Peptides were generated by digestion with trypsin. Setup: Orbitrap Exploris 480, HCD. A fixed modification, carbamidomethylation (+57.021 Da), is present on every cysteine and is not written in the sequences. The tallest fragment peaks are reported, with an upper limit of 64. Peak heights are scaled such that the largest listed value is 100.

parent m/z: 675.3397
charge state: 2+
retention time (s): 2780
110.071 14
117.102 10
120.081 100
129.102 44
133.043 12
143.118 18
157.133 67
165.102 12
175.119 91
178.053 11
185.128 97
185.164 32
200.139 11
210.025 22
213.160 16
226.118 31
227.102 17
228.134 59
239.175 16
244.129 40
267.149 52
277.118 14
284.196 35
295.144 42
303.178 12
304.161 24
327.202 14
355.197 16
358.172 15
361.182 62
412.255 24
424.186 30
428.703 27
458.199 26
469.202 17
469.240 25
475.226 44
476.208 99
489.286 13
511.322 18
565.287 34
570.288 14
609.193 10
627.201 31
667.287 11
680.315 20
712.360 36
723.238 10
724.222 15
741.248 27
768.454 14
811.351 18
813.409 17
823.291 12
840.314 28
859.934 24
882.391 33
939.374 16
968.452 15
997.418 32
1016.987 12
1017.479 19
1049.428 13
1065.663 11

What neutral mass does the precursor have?
Take the m/z, subtract 1.00728, multiply what remains by 2, and you get 1348.665 Da.

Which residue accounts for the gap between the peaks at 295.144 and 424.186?
The distance between the peaks is 129.042, which fits the residue mass of glutamate (E), 129.043.

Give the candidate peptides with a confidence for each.
1) FFEITPEKNPQ - very strong

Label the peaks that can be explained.
y2 (244.129), y3 (358.172), y6 (712.360), y7 (813.409), b2 (295.144), b3 (424.186), y2-H2O (226.118), y2-NH3 (227.102), y4-NH3 (469.240), a2 (267.149), PEK internal (355.197), immonium F (120.081)

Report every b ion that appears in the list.
b2 and b3.

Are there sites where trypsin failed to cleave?
1 found, after K8.

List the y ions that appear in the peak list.
y2, y3, y6 and y7.